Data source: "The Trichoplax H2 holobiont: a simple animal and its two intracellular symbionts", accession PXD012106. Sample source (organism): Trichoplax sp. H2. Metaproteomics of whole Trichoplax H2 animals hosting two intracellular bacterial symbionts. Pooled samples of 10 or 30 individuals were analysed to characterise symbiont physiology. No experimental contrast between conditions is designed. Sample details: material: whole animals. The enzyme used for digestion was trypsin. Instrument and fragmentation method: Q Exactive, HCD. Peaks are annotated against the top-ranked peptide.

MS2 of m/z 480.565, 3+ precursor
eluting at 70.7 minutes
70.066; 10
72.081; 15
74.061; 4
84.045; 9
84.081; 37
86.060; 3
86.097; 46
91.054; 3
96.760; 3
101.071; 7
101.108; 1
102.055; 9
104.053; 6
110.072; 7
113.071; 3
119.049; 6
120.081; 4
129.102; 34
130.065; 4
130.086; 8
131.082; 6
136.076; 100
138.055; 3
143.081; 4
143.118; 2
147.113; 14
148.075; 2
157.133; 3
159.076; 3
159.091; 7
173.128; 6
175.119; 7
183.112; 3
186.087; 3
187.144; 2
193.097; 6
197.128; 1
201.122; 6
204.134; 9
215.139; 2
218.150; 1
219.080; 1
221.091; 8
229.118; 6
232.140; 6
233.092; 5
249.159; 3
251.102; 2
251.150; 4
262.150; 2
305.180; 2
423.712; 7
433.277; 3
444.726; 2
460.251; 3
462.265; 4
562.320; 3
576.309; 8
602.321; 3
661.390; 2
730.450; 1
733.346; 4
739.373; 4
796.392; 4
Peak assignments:
72.081,Imm-V
74.061,y1^2
84.045,Imm-E-18
84.081,Imm-K-17
101.071,Imm-Q
101.108,Imm-K
102.055,Imm-E
129.102,y1-18
130.086,y1-17
136.076,Imm-Y
147.113,y1
159.091,Imm-W
251.102,a2
433.277,y4
562.320,y5
661.390,y6
Peptide: YDGQWEVEGTKK
Confidence in the match: 90%
Formula: C64H94N16O22
Theoretical neutral mass: 1438.6729 Da
Intensity explained: 52%
Bond coverage: 4 of 11
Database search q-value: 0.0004
Stretches of unproven order: Y1-E6, G9-K11